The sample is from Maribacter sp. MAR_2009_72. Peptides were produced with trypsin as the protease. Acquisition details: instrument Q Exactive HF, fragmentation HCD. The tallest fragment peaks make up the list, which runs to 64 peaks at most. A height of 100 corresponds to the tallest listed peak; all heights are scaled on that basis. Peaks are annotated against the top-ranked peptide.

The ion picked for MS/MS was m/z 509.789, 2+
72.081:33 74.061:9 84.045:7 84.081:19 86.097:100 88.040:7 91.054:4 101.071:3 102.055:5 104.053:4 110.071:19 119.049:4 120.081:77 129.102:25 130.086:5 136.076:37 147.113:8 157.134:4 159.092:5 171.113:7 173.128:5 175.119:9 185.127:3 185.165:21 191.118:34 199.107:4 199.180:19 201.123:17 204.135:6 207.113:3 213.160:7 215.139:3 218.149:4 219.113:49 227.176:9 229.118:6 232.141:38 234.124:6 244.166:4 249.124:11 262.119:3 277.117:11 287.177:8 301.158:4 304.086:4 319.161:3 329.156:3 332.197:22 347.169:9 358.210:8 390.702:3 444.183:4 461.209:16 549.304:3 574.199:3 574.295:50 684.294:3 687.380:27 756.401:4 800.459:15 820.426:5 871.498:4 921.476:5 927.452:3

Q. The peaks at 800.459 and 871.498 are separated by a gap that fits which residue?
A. The gap equals 71.039 and corresponds to alanine (A), which has a residue mass of 71.037.

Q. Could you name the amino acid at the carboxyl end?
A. Arginine (R).

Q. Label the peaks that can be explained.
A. 175.119 y1 +R | 232.141 y2 +G | 347.169 y3 +D | 461.209 y4 +N | 574.295 y5 +L | 687.380 y6 +I | 800.459 y7 +L | 871.498 y8 +A | 219.113 b2 +FA | 332.197 b3 +L | 329.156 y3-18 | 444.183 y4-17 | 191.118 a2 | 157.134 internal-AL-28 | 185.127 internal-AL | 199.180 internal-LI-28 | 227.176 internal-LI | 86.097 immonium L/I | 88.040 immonium D | 120.081 immonium F

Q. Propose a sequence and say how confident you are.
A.
- FALILNDGR: 0.99

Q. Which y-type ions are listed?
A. y1, y2, y3, y4, y5, y6, y7 and y8.